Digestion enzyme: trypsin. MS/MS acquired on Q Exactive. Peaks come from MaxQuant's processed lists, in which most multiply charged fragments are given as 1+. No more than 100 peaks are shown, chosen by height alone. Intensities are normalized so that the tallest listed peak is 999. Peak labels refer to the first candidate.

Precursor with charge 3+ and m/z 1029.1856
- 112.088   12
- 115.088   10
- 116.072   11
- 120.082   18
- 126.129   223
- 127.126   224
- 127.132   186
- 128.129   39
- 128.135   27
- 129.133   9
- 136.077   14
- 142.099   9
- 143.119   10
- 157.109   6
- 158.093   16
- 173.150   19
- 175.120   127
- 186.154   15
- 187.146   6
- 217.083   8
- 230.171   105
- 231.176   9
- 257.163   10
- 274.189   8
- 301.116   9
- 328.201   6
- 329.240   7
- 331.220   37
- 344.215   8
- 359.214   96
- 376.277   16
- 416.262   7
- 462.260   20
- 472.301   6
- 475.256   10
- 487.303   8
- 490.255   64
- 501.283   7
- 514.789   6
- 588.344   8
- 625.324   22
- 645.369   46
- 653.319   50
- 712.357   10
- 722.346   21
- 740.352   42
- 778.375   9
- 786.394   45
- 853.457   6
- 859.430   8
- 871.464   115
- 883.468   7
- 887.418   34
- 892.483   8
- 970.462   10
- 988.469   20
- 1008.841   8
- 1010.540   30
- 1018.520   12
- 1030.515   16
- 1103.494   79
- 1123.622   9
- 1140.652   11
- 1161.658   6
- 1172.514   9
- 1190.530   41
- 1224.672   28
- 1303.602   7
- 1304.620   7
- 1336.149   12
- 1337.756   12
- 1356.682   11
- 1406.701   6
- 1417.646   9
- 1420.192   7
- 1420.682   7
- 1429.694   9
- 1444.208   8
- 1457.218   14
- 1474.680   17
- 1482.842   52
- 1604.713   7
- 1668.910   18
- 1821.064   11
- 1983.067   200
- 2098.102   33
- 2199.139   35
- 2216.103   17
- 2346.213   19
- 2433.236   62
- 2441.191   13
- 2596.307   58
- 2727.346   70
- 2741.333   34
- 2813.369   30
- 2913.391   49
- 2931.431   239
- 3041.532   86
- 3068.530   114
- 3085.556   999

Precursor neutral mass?
With 1.00728 as the proton mass, (m/z − 1.00728) × 3 = 3084.535 Da.

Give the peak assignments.
175.120 -> y1 +R | 274.189 -> y2 +V | 416.262 -> y4 +AA | 487.303 -> y5 +A | 588.344 -> y6 +T | 645.369 -> y7 +G | 871.464 -> y9 +PE | 1140.652 -> y11 +LR | 1482.842 -> y14 +QLT | 1668.910 -> y16 +GE | 1983.067 -> y19 +SLN | 2098.102 -> y20 +D | 2199.139 -> y21 +T | 2346.213 -> y22 +F | 2433.236 -> y23 +S | 2596.307 -> y24 +Y | 2727.346 -> y25 +M | 359.214 -> b1 +(tmt)-E | 490.255 -> b2 +M | 653.319 -> b3 +Y | 740.352 -> b4 +S | 887.418 -> b5 +F | 988.469 -> b6 +T | 1103.494 -> b7 +D | 1190.530 -> b8 +S | 1303.602 -> b9 +L | 1417.646 -> b10 +N | 1474.680 -> b11 +G | 2441.191 -> b19 | 2741.333 -> b23 | 1406.701 -> b24²⁺ +A | 157.109 -> y1-H2O | 158.093 -> y1-NH3 | 257.163 -> y2-NH3 | 328.201 -> y3-NH3 | 853.457 -> y9-H2O | 1010.540 -> y10-NH3 | 1123.622 -> y11-NH3 | 1224.672 -> y12-NH3 | 1337.756 -> y13-NH3 | 883.468 -> y17-NH3²⁺ | 722.346 -> b4-H2O | 970.462 -> b6-H2O | 1172.514 -> b8-H2O | 331.220 -> a1 | 462.260 -> a2 | 625.324 -> a3 | 712.357 -> a4 | 859.430 -> a5 | 3085.556 -> precursor | 217.083 -> int. TD | 301.116 -> int. NGE | 112.088 -> Imm-R-NH3 | 120.082 -> Imm-F | 136.077 -> Imm-Y | 230.171 -> tag ion | 126.129 -> tag reporter | 127.126 -> tag reporter | 127.132 -> tag reporter | 128.129 -> tag reporter | 128.135 -> tag reporter | 129.133 -> tag reporter | 231.176 -> tag ion+i

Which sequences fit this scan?
  (tmt)-EMYSFTDSLNGEQLTLRPEGTAAAVR | 0.99

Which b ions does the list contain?
b1, b2, b3, b4, b5, b6, b7, b8, b9, b10, b11, b19, b23 and b24.

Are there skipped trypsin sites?
Count: 0.

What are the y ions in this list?
y1, y2, y4, y5, y6, y7, y9, y11, y14, y16, y19, y20, y21, y22, y23, y24 and y25.

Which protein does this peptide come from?
Histidine--tRNA ligase (hisS, Q0K963), residues 86 to 111.